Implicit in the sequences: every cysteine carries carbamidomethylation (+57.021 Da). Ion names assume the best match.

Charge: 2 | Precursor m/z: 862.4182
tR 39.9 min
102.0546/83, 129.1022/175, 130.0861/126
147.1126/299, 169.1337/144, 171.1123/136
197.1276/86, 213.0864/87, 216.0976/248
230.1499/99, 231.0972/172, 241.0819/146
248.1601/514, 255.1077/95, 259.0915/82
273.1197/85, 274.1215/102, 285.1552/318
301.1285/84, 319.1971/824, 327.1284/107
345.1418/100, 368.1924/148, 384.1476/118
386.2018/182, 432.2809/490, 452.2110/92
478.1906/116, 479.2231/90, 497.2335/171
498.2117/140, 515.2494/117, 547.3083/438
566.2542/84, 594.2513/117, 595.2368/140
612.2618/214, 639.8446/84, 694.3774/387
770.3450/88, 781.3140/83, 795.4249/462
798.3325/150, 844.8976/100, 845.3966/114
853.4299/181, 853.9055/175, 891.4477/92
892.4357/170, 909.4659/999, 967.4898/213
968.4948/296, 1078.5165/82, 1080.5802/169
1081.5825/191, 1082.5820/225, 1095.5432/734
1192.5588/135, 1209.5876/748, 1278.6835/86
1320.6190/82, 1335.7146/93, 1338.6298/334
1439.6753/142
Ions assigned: 102.0546 is immonium E, 129.1022 is y1-H2O, 130.0861 is y1-NH3, 147.1126 is y1, 171.1123 is b2, 213.0864 is internal TE-H2O, 216.0976 is internal NT, 230.1499 is y2-H2O, 231.0972 is internal TE, 248.1601 is y2, 255.1077 is internal GNT-H2O, 273.1197 is internal GNT, 285.1552 is b3, 301.1285 is internal NW, 319.1971 is y3, 327.1284 is internal NTE-H2O, 345.1418 is internal NTE, 368.1924 is b4-H2O, 386.2018 is b4, 432.2809 is y4, 478.1906 is internal NTFD, 497.2335 is b5-H2O, 515.2494 is b5, 547.3083 is y5, 612.2618 is b6-NH3, 694.3774 is y6, 795.4249 is y7, 798.3325 is b7-NH3, 853.9055 is precursor-NH3(2+), 891.4477 is y8-H2O, 892.4357 is y8-NH3, 909.4659 is y8, 1078.5165 is y9-NH3, 1095.5432 is y9, 1192.5588 is y10-NH3, 1209.5876 is y10, 1320.6190 is y11-H2O, 1338.6298 is y11, 1439.6753 is y12
What it could be:
#1 LGNTENWNTFDIATK - 99%
Molecular formula: C76H114N20O26
Calculated mass: 1722.8213 Da
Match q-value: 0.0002
Neutral mass: 1722.822 Da
Residues whose order the peaks leave open: L1-G2

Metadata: Acquisition: HCD on Orbitrap Fusion ETD. The peptides are synthetic standards.